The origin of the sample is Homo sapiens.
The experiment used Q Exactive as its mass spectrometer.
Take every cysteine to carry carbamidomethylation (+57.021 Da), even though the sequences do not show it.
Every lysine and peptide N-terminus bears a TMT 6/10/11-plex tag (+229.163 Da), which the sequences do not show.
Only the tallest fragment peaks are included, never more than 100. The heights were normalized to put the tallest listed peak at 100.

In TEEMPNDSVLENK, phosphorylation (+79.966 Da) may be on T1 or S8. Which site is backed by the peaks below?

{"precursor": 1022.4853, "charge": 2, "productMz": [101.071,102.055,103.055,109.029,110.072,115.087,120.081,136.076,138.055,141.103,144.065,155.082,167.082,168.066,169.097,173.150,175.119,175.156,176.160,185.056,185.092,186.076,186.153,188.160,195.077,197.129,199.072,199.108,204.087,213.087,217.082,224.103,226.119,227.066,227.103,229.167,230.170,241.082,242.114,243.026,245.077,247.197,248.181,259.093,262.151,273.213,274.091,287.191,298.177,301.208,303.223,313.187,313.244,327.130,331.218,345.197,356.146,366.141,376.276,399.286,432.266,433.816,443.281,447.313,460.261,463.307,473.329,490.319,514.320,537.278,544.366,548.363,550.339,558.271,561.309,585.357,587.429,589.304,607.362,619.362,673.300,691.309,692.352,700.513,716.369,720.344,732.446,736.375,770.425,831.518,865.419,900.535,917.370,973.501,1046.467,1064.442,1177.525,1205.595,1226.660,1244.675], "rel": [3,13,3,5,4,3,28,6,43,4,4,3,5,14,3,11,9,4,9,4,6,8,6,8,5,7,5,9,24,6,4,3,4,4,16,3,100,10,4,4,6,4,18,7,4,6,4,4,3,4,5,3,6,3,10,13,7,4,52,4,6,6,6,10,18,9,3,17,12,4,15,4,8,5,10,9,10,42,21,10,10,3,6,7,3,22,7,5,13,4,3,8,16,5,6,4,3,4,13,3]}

When tested against b2 at 460.261, b3 at 589.304 and b4 at 720.344, the placement at S8 holds and the placement at T1 does not. The site is S8: TEEMPNDS[Phospho]VLENK.

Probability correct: 0.99
Fragment matches:
376.28 → y1
490.32 → y2
619.36 → y3
732.45 → y4
831.52 → y5
331.22 → b1
460.26 → b2
589.30 → b3
720.34 → b4
1046.47 → b7
900.54 → y6-H3PO4
1226.66 → y9-H3PO4
303.22 → a1
432.27 → a2
561.31 → a3
692.35 → a4
973.50 → p-H3PO4++
327.13 → int. PND
102.06 → imm(E)
230.17 → whole tag